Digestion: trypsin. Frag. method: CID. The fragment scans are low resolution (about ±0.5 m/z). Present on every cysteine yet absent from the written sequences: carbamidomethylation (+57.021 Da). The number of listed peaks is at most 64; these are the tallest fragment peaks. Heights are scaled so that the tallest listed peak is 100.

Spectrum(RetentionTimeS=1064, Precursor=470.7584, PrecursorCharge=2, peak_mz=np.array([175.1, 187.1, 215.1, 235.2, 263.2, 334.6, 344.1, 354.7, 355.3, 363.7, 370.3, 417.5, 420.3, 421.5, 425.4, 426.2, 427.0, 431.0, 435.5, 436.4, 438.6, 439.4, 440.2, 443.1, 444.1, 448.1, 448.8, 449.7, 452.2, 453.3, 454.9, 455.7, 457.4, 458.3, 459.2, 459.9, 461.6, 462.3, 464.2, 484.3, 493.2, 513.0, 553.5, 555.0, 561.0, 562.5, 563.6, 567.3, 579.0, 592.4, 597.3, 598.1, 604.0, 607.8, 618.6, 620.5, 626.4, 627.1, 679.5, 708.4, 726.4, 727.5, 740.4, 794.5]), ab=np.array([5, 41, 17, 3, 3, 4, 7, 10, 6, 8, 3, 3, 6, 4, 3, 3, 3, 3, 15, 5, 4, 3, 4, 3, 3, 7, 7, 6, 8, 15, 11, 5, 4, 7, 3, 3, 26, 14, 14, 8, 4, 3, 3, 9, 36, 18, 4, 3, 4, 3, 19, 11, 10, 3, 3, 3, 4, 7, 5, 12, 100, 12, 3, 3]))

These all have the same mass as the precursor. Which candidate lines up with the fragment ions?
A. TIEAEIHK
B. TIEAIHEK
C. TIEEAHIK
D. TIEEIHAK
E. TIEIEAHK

E

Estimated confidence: confident, 99%
Fragment annotation:
- y6+, 726.4
- a2+, 187.1
- precursor-H2O++, 461.6
- y5+, 597.3
- b2+, 215.1
- y6-H2O+, 708.4
- y6+ M+1, 727.5
- y6-H2O++, 354.7
- y4+, 484.3
- y6++, 363.7
- b3+, 344.1
- y3+, 355.3
- b4+, 457.4
- b7+, 794.5